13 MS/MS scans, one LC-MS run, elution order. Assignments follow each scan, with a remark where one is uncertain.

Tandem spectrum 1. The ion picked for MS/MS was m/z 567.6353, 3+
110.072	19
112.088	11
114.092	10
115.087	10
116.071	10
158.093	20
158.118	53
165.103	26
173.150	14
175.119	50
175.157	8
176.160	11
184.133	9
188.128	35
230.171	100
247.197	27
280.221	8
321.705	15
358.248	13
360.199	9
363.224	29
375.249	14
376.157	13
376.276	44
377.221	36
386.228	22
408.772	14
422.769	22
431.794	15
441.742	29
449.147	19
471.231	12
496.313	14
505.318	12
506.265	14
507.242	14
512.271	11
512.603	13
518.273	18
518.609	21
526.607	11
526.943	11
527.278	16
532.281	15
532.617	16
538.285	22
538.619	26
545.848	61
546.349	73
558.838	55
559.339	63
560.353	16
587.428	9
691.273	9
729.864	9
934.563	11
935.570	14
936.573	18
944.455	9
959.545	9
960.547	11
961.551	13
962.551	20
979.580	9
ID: (+229.16)-K(+229.16)QEELETATR plus a calcium ion in place of two protons (+37.947 Da), site not determined
Certainty: weak, 40%
Not ruled out: something unlisted, weak, 60%
Matched peaks: 230.171 intact tag, 175.119 y1, 165.103 y3-18^2, 422.769 b3^2, 158.093 y1-17, 506.265 b4^2, 358.248 b2^2, 112.088 R-17 immonium, 587.428 b1

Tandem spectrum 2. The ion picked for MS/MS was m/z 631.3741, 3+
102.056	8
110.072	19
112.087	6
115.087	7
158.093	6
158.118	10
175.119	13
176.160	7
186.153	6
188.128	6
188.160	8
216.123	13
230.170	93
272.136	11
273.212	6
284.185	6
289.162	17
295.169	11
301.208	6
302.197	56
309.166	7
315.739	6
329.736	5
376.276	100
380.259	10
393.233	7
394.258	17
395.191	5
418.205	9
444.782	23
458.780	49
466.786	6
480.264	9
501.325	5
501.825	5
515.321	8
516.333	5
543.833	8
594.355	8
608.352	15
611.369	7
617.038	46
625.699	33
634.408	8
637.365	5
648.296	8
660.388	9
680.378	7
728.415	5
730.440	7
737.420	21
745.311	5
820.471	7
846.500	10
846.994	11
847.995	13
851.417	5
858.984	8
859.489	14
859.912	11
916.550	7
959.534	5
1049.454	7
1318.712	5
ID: (+229.16)-AK(+229.16)EELGEGSRK(+229.16) via the M+1 peak
Certainty: strong, 90%
Not ruled out: n/a
Matched peaks: 376.276 y1, 230.170 intact tag, 458.780 b4^2, 394.258 b3^2, 608.352 b7^2, 515.321 b5^2, 102.056 E immonium, 543.833 b6^2, 916.550 b4, 680.378 b9^2, 301.208 b1, 112.087 R-17 immonium, 273.212 a1, 329.736 b2^2

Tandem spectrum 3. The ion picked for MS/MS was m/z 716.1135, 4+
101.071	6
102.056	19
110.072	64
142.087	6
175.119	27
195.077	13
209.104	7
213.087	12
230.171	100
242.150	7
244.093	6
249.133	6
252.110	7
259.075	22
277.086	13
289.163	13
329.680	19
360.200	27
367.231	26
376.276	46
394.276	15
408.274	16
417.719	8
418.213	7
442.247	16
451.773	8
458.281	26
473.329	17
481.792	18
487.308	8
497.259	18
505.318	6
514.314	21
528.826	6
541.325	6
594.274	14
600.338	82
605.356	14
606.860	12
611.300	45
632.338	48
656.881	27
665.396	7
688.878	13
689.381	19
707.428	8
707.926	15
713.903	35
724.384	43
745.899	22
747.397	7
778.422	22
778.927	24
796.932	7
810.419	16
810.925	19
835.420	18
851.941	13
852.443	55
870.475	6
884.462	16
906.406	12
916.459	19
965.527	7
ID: (+229.16)-K(+100.02)K(+229.16)M(+15.99)EGDLNEMEIQLNHSNR via the M+1 peak
Certainty: weak, 55%
Not ruled out: (+229.16)-K(+100.02)K(+229.16)M(+15.99)EGDLNEMEIQLN(+0.98)HSNR, very weak, 25%; (+229.16)-K(+100.02)K(+229.16)M(+15.99)EGDLNEMEIQ(+0.98)LNHSNR, very weak, 5%; something unlisted, very weak, 15%
Matched peaks, assuming the first: 230.171 intact tag, 110.072 H immonium, 632.338 b6^2, 175.119 y1, 458.281 b1, 745.899 b8^2, 689.381 b7^2 13C, 810.925 b9^2 13C, 102.056 E immonium, 481.792 b3^2, 408.274 b2^2, 810.419 b9^2, 688.878 b7^2, 289.163 y2, 101.071 Q immonium

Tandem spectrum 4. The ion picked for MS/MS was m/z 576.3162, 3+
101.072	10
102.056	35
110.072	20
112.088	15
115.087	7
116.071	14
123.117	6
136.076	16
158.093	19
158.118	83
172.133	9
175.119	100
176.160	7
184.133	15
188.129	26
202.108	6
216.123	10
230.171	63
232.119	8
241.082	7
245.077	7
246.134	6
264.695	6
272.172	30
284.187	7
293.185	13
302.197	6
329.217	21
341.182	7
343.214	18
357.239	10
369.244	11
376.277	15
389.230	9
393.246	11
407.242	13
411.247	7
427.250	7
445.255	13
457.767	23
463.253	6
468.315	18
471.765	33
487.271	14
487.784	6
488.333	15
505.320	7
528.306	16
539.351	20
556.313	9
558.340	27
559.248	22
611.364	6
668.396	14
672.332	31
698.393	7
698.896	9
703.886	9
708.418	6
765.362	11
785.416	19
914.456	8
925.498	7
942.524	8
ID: (+229.16)-RVAEQELLD(-18.01)ASER
Certainty: weak, 60%
Not ruled out: (+229.16)-RVAEQELLDAS(-18.01)ER, very weak, 20%; (+229.16)-RVAEQELLDASE(-18.01)R, very weak, 10%
Matched peaks, assuming the first: 175.119 y1, 230.171 intact tag, 102.056 E immonium, 471.765 b6^2, 672.332 y6, 559.248 y5, 539.351 b3-17, 785.416 y7, 158.093 y1-17, 468.315 b2-17, 343.214 b4^2, 528.306 b7^2, 112.088 R-17 immonium, 668.396 b4-17, 407.242 b5^2, 101.072 Q immonium, 942.524 b6, 914.456 y8, 925.498 b6-17, 463.253 b6-17^2

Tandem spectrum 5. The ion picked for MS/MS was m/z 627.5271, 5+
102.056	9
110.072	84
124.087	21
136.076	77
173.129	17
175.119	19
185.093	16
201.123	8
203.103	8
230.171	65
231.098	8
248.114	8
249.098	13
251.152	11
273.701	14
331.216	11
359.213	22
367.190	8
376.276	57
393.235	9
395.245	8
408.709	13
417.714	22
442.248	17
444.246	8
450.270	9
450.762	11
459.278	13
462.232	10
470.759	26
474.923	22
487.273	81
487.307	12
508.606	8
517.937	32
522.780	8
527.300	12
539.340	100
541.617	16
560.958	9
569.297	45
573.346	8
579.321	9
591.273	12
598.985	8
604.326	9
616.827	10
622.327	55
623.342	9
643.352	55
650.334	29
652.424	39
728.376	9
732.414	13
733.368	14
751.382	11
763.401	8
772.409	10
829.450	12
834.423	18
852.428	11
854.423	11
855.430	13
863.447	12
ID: (+229.16)-EQYTTVTEGTHIERPEN(+0.98)QHIYK(+229.16) via the M+1 peak
Certainty: moderate, 75%
Not ruled out: (+229.16)-EQYTTVTEGTHIERPENQ(+0.98)HIYK(+229.16) via the M+1 peak, very weak, 10%
Matched peaks, assuming the first: 539.340 y2, 110.072 H immonium, 487.273 b2, 136.076 Y immonium, 230.171 intact tag, 376.276 y1, 652.424 y3, 650.334 b3, 359.213 b1, 834.423 b5-18, 173.129 internal TV-28, 185.093 internal TT-18, 733.368 b4-18, 459.278 y5^2, 251.152 internal HI, 852.428 b5, 450.762 y5-17^2, 751.382 b4, 331.216 a1, 772.409 y10^2, 102.056 E immonium, 231.098 internal TE, 395.245 y4^2, 201.123 internal TV, 763.401 y10-18^2, 203.103 internal TT

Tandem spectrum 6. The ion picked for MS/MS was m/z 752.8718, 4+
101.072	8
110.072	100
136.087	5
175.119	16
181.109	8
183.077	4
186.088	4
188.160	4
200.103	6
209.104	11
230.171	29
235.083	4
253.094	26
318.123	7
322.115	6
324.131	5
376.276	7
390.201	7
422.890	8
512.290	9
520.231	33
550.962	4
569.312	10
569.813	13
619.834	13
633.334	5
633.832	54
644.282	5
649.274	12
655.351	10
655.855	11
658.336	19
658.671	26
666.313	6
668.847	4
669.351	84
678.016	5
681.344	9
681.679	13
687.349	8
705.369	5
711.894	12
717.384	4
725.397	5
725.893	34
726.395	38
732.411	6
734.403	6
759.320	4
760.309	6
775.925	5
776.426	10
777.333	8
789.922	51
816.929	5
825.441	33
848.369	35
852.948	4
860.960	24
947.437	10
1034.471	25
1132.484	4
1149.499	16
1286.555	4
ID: (+229.16)-C(+57.02)FEK(+229.16)NEAIQAAHDSVAQEGQC(+57.02)R via the M+2 peak
Certainty: very strong, 99%
Not ruled out: n/a
Matched peaks: 110.072 H immonium, 669.351 b7^2, 633.832 b6^2, 789.922 b9^2, 726.395 b8^2 13C, 848.369 y7, 725.893 b8^2, 520.231 y4, 825.441 b10^2, 230.171 intact tag, 253.094 internal HD, 658.671 b13^3 13C, 1034.471 y9, 860.960 b11^2, 658.336 b13^3, 175.119 y1, 1149.499 y10, 569.813 b5^2 13C, 649.274 y5, 209.104 internal AH, 947.437 y8, 569.312 b5^2, 512.290 b4^2, 181.109 internal AH-28, 101.072 Q immonium, 777.333 y6, 687.349 b14^3, 390.201 b1, 318.123 y2-17, 666.313 b3, 760.309 y6-17, 200.103 internal QA, 816.929 b10-17^2, 324.131 internal AHD, 1286.555 y11, 759.320 y6-18, 717.384 b8-17^2, 186.088 internal GQ

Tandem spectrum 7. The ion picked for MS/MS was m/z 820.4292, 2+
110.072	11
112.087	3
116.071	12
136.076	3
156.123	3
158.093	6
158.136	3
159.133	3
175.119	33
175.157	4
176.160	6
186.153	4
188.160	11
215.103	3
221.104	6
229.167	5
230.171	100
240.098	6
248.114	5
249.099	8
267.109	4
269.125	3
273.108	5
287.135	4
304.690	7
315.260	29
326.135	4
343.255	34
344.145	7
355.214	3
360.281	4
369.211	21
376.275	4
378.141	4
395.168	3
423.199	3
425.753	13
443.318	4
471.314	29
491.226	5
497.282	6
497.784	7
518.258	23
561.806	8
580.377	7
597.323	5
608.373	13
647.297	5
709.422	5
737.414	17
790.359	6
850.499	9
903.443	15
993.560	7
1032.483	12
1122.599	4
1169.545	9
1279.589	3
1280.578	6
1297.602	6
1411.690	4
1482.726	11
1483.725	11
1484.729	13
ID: (+229.16)-IQHELE(+14.02)EAE(+14.02)ER
Certainty: weak, 40%
Not ruled out: (+229.16)-LQHELE(+14.02)EAE(+14.02)ER, weak, 40%; (+229.16)-IQHELE(+14.02)EAEE(+14.02)R, very weak, 5%
Matched peaks, assuming the first: 230.171 intact tag, 343.255 b1, 175.119 y1, 315.260 a1, 471.314 b2, 518.258 y4, 737.414 b4, 903.443 y7, 425.753 b5^2, 608.373 b3, 1032.483 y8, 110.072 H immonium, 850.499 b5, 1169.545 y9, 561.806 b7^2, 249.099 internal HE-18, 497.784 b6^2 13C, 580.377 a3, 993.560 b6, 344.145 internal E(+14.02)EA, 790.359 y6, 1297.602 y10, 497.282 b6^2, 1280.578 y10-17, 158.093 y1-17, 273.108 internal E(+14.02)E, 709.422 a4, 597.323 b8^2, 647.297 y5, 443.318 a2, 267.109 internal HE, 1122.599 b7, 326.135 internal E(+14.02)EA-18, 287.135 y2-17, 215.103 internal AE(+14.02), 395.168 internal QHE, 112.087 R-17 immonium, 1279.589 y10-18

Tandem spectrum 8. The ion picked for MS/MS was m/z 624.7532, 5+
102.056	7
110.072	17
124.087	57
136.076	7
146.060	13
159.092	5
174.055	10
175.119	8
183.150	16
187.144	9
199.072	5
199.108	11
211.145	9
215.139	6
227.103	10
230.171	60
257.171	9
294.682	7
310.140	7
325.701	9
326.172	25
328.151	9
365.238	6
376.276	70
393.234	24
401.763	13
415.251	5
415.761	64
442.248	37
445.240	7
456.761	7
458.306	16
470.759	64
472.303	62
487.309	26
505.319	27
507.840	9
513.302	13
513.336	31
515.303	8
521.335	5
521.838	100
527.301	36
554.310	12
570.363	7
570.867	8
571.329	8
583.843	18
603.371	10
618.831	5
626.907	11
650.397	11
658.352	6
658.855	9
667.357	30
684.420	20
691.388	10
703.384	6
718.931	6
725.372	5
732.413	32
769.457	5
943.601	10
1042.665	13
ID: (+229.16)-K(+229.16)NEIVPIDSTLDPETLQDHHK(+229.16) via the M+3 peak
Certainty: very strong, 99%
Not ruled out: n/a
Matched peaks: 521.838 b5^2, 376.276 y1, 415.761 b3^2, 472.303 b4^2, 230.171 intact tag, 513.336 y2, 667.357 y9^2, 326.172 internal PID, 684.420 b8^2, 110.072 H immonium, 183.150 internal PI-28, 1042.665 b5, 554.310 y7^2, 199.108 internal PE-28, 626.907 b7^2, 650.397 y3, 227.103 internal PE, 943.601 b4, 325.701 y3^2, 211.145 internal PI, 658.855 y9-18^2 13C, 328.151 internal PET, 257.171 y2^2, 187.144 internal TL-28, 570.867 b6^2 13C, 445.240 y9^3, 570.363 b6^2, 310.140 internal PET-18, 102.056 E immonium, 658.352 y9-18^2, 718.931 b9-18^2, 215.139 internal TL, 769.457 b10-18^2, 618.831 y8^2

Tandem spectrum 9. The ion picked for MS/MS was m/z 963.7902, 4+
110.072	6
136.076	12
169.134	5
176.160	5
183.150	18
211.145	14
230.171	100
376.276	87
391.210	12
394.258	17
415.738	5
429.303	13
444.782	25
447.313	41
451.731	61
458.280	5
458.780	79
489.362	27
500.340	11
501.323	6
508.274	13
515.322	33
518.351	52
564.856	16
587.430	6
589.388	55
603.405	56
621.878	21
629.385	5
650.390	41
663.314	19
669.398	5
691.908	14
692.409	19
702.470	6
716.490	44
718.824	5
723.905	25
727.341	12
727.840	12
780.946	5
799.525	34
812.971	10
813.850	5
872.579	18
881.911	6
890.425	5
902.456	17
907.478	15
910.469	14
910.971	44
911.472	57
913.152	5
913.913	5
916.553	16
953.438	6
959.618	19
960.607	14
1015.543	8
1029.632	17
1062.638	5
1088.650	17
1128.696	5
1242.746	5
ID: (+229.16)-K(+229.16)AEEIVNGM(+15.99)IEAAK(+229.16)PVYTQDC(+57.02)PLAAAK(+229.16) via the M+2 peak
Certainty: very strong, 98%
Not ruled out: n/a
Matched peaks: 230.171 intact tag, 376.276 y1, 458.780 b4^2, 589.388 y4, 518.351 y3, 650.390 b8^2, 447.313 y2, 799.525 y6, 515.322 b5^2, 723.905 b9^2, 621.878 b7^2, 183.150 internal PL-28, 1029.632 b5, 394.258 b3^2, 916.553 b4, 564.856 b6^2, 211.145 internal PL, 429.303 y2-18, 136.076 Y immonium, 500.340 y3-18, 702.470 y5, 587.430 b1, 501.323 y3-17, 629.385 internal EAAK(+229.16), 1242.746 b7, 1128.696 b6

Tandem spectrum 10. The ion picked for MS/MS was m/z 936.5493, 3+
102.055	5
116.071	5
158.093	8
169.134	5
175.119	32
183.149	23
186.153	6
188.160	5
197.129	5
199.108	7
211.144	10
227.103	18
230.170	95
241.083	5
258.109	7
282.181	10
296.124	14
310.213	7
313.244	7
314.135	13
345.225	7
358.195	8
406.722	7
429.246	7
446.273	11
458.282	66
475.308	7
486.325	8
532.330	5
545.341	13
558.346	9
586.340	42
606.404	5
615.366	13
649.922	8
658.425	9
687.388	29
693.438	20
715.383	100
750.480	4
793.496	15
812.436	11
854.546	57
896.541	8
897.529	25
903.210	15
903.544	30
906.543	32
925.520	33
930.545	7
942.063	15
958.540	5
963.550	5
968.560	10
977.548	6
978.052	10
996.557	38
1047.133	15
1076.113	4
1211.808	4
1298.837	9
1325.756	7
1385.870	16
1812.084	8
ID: (+229.16)-K(+100.02)QEPIAPESISSK(+229.16)PVIVTGLR
Certainty: strong, 90%
Not ruled out: n/a
Matched peaks: 715.383 b3, 230.170 intact tag, 458.282 b1, 854.546 y8, 586.340 b2, 996.557 b6, 925.520 b5, 175.119 y1, 906.543 y15^2, 687.388 a3, 897.529 a5, 183.149 internal PI-28, 693.438 y11^2, 227.103 internal EP, 1385.870 y11, 793.496 y13^2, 942.063 y16^2, 1047.133 y18^2, 296.124 internal PES-18, 314.135 internal PES, 545.341 y5, 446.273 y4, 812.436 b4, 968.560 a6, 211.144 internal PI, 282.181 internal PIA, 978.052 b13^2 13C, 1298.837 y10, 658.425 y6, 558.346 a2, 1812.084 y15, 358.195 b3^2, 158.093 y1-17, 649.922 y10^2, 345.225 y3, 258.109 internal QE, 310.213 internal PVI, 930.545 precursor-18^3, 406.722 b4^2, 429.246 y4-17, 199.108 internal EP-28, 977.548 b13^2, 606.404 y9^2, 197.129 internal PV, 169.134 internal PV-28, 532.330 internal SSK(+229.16), 102.055 E immonium, 1211.808 y9

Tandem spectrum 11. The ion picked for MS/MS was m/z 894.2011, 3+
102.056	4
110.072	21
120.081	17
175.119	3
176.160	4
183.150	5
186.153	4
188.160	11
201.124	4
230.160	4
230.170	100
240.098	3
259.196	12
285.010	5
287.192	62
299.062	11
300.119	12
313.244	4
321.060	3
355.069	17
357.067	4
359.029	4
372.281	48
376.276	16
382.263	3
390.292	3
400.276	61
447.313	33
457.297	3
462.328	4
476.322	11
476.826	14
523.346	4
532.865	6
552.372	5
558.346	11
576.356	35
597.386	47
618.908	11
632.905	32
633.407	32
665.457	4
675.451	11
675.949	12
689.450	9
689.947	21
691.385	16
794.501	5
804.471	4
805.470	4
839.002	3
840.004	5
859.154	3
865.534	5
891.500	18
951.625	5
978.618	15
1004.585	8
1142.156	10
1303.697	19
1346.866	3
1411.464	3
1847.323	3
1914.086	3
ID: not identified

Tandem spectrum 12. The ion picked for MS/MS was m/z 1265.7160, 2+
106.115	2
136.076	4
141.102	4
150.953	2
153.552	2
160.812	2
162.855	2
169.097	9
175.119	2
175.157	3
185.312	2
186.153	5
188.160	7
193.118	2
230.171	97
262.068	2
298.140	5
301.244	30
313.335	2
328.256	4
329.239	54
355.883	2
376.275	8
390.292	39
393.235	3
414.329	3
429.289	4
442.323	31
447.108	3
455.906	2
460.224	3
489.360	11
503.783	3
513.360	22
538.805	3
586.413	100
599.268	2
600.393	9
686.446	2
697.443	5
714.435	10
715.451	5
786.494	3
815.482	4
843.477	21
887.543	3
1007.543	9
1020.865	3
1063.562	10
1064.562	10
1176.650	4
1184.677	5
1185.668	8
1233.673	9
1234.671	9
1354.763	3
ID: unassigned

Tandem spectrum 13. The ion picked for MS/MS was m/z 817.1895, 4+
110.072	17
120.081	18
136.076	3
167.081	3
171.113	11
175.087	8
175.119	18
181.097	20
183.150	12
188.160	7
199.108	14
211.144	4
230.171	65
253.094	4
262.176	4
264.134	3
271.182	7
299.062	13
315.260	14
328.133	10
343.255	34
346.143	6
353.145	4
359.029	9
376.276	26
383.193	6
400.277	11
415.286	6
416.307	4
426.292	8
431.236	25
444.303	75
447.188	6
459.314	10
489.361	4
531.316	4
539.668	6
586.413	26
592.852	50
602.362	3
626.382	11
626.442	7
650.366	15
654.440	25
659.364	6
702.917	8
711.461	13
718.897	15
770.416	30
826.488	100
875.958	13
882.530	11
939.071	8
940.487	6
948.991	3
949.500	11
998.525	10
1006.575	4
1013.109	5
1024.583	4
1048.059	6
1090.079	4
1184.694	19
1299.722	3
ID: (+229.16)-LTPIGDPTM(+15.99)VVEW(+31.99)LHDGK(+229.16)PLEAANR
Certainty: strong, 85%
Not ruled out: something unlisted, very weak, 15%
Matched peaks: 826.488 b6, 444.303 b2, 230.171 intact tag, 592.852 y9^2, 343.255 b1, 770.416 y7, 654.440 b4, 431.236 y4, 181.097 internal TP-18, 1184.694 y9, 175.119 y1, 110.072 H immonium, 650.366 y10^2, 718.897 y11^2, 315.260 a1, 199.108 internal TP, 711.461 b5, 875.958 y13-17^2, 183.150 internal PI-28, 171.113 internal IG, 998.525 y15^2, 328.133 internal PTM(+15.99)-18, 426.292 b2-18, 626.442 a4, 415.286 internal GK(+229.16), 383.193 internal PIGD, 346.143 internal PTM(+15.99), 940.487 y14-17^2, 447.188 internal VEW(+31.99), 1048.059 y16^2, 1006.575 b8-18, 211.144 internal PI, 416.307 a2, 253.094 internal HD, 1024.583 b8, 1299.722 y10, 948.991 y14^2

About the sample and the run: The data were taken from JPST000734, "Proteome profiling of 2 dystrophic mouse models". The origin of the sample is Mus musculus. The sample: strain: C57BL/6 background; material: tibialis anterior muscle; health: mixed: healthy and Duchenne muscular dystrophy models; time: 16 weeks of age; multiplexed genotypes: wild type, mdx, mdx52 (3 mice each); fraction: IEF fraction 71. Peptides were produced with trypsin as the protease. Instrument used: Q Exactive. Fragmentation used: HCD.